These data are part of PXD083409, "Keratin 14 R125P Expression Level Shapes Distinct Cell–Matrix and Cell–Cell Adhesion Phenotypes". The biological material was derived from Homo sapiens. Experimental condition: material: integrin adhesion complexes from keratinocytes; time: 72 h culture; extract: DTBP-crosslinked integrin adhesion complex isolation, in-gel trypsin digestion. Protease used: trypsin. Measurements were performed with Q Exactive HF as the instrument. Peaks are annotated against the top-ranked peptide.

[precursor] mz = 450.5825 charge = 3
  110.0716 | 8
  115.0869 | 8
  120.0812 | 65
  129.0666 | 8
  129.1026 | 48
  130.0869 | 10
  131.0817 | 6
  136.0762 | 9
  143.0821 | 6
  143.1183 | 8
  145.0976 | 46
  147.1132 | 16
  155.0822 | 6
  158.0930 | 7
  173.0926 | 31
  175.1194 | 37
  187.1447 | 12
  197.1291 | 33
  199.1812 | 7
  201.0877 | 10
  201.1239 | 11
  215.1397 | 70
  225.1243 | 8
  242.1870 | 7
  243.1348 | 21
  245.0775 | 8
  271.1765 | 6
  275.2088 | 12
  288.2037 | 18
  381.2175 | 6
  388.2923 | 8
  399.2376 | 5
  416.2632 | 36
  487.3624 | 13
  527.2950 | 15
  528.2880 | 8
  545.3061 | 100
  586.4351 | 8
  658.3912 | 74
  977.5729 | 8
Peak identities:
mz,ion
147.1132,y1
275.2088,y2
388.2923,y3
487.3624,y4
586.4351,y5
977.5729,y8
173.0926,b2
129.1026,y1-H2O
130.0869,y1-NH3
155.0822,b2-H2O
145.0976,a2
120.0812,immonium F
Assignment: TAAEN(+0.98)EFVVLKK
Confidence in the match: strong, 95%
Modified residues: deamidation on N5
Calculated monoisotopic mass: 1348.7238 Da
Stretches of unproven order: T1-A2, A3-E4, N5-F7